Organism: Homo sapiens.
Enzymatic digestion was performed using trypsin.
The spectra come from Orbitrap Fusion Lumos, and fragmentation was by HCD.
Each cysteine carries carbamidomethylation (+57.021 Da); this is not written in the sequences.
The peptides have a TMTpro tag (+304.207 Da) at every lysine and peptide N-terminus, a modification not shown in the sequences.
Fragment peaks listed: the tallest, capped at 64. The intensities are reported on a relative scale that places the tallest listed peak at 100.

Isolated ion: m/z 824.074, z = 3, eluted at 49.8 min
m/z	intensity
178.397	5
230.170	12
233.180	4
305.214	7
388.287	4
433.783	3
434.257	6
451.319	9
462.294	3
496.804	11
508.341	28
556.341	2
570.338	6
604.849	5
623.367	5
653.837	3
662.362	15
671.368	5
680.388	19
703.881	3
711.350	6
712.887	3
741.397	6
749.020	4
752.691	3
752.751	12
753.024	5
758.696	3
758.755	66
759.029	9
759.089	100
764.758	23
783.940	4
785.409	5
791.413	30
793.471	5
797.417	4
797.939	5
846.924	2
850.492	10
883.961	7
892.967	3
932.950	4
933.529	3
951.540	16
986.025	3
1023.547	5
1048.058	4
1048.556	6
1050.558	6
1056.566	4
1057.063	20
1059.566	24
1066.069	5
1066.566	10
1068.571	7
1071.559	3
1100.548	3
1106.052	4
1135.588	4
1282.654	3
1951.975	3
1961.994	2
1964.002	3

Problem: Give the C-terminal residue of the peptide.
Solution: Lysine (K).

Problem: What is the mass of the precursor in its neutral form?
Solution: Applying (m/z − 1.00728) × 3 yields 2469.200 Da.

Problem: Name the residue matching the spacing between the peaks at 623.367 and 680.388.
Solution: Subtraction gives 57.021, which matches the residue mass of glycine (G) (57.021).

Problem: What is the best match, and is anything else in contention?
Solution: EKGS[+79.9663]FS[+79.9663]DTGLGDGK
Estimated probability: 99%

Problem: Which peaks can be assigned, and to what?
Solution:
451.319  y1
508.341  y2
623.367  y3
680.388  y4
793.471  y5
850.492  y6
951.540  y7
1066.566  y8
434.257  b1
433.783  b2 2+
462.294  b3 2+
933.529  y7-H2O
1048.556  y8-H2O
1135.588  y9-H3PO4
1282.654  y10-H3PO4
496.804  b4-H3PO4 2+
570.338  b5-H3PO4 2+
653.837  b6-H3PO4 2+
711.350  b7-H3PO4 2+
846.924  b10-H3PO4 2+
932.950  b12-H3PO4 2+
791.413  precursor-H3PO4 3+
305.214  intact tag

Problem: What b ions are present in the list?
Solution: b1, b2 and b3.

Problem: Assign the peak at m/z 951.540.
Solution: m/z 951.540 represents y7, namely the last 7 residues (TGLGDGK), charge 1+.